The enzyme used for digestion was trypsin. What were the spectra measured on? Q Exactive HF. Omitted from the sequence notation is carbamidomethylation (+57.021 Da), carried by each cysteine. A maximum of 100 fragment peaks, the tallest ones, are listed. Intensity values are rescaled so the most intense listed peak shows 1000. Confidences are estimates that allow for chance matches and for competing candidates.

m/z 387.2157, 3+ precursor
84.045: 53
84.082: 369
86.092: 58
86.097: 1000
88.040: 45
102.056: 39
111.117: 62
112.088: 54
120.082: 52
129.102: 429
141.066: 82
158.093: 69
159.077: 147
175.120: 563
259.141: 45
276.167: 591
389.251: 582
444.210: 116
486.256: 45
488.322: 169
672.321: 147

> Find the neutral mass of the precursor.
M = (m/z − 1.00728) × 3 = 1158.625 Da.

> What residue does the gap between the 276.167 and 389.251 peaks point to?
Gap of 113.084 observed, consistent with residue mass 113.084 for leucine or isoleucine (L/I).

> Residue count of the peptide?
It contains 10 residues.

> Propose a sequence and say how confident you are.
GEKELDVLTR [99%]

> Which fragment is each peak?
175.120: y(1) +R
276.167: y(2) +T
389.251: y(3) +L
488.322: y(4) +V
444.210: b(4)
672.321: b(6) +LD
158.093: y(1)-NH3
259.141: y(2)-NH3
159.077: a(2)
486.256: internal KELD
84.045: immonium E-H2O
84.082: immonium K-NH3
86.097: immonium L/I
88.040: immonium D
102.056: immonium E
112.088: immonium R-NH3

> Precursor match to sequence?
Error +0.7 ppm vs. calculated m/z 387.2154.

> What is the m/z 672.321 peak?
Peak at m/z 672.321, assigned b(6): the first 6 residues (GEKELD), charge 1+.